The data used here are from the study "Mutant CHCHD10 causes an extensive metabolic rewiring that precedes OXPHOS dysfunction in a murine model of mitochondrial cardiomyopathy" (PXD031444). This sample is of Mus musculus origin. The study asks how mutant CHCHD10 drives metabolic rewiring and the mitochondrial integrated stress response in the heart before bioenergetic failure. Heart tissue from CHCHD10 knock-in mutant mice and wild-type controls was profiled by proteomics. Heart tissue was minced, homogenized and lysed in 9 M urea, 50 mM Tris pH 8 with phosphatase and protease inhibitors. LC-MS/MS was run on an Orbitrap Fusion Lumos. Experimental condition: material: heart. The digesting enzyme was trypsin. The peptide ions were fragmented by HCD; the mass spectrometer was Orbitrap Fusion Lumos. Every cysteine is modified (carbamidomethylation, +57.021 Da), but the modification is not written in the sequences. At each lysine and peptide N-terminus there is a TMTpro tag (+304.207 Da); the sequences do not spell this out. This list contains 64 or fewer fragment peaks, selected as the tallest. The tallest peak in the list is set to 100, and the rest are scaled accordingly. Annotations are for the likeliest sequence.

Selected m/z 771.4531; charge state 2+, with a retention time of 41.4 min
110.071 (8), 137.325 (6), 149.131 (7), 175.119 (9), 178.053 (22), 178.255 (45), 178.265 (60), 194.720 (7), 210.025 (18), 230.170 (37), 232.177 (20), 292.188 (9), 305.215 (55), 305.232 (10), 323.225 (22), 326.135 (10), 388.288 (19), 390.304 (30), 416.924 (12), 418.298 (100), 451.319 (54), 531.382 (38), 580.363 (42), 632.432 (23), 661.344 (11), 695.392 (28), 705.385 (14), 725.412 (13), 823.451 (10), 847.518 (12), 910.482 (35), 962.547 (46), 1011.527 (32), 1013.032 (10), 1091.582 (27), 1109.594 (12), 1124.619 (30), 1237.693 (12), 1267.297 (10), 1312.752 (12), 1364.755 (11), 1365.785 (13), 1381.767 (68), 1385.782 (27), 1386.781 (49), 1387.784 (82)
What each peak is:
451.319	y1
580.363	y2
695.392	y3
823.451	y4
910.482	y5
1011.527	y6
1124.619	y7
418.298	b1
531.382	b2
632.432	b3
847.518	b5
962.547	b6
1091.582	b7
390.304	a1
305.215	intact tag
Ranking:
#1 LITSQDEK [99%]
Mods: only the fixed ones
Formula: C55[13C]14H118N12[15N]4O22
Theoretical neutral mass: 1540.8958 Da
Error: -2.7 ppm
Bond coverage: 7 of 7
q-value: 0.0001
From protein: Protein phosphatase 1 regulatory subunit 3A (Ppp1r3a, Q99MR9)
Protein positions: 329-336
Protein's organism: Mus musculus
Measured neutral mass: 1540.892 Da